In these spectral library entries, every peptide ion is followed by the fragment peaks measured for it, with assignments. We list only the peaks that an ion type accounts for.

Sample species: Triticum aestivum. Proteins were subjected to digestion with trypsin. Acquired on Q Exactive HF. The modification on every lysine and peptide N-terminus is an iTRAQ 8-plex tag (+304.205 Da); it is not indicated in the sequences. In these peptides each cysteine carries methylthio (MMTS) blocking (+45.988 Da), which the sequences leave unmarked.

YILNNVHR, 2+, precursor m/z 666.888
110.071	719	imm(H)
112.087	153	imm(R-NH3)
136.075	272	imm(Y)
158.092	163	y1-NH3
175.119	999	y1
295.151	250	y2-NH3
440.278	344	a1
468.273	744	b1
581.358	278	b2
639.332	193	y5
752.413	492	y6
865.497	775	y7
922.526	138	b5
1021.598	132	b6
Estimated probability: 99%

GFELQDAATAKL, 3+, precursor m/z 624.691
101.071	109	imm(Q)
102.055	98	imm(E)
242.150	78	internal-LQ
244.092	202	internal-QD
305.208	121	tag ion
357.176	101	internal-LQD
362.229	198	b1
481.303	92	a2
509.297	260	b2
564.397	242	y2
605.387	102	internal-TAK
610.342	108	a3
635.434	182	y3
638.339	999	b3
736.482	225	y4
751.423	312	b4
807.519	124	y5
879.478	110	b5
994.505	277	b6
1065.542	88	b7
Estimated probability: 99%

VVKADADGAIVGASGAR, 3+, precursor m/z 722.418
175.118	420	y1
404.276	731	b1
468.324	142	b3^2
503.345	292	b2
518.267	330	y6
561.356	400	b5^2
617.334	360	y7
654.390	275	b7^2
718.415	276	b9^2
858.477	999	y10
881.491	283	y16^2
973.506	260	y11
1044.539	692	y12
1159.565	214	y13
1230.601	207	y14
Estimated probability: 99%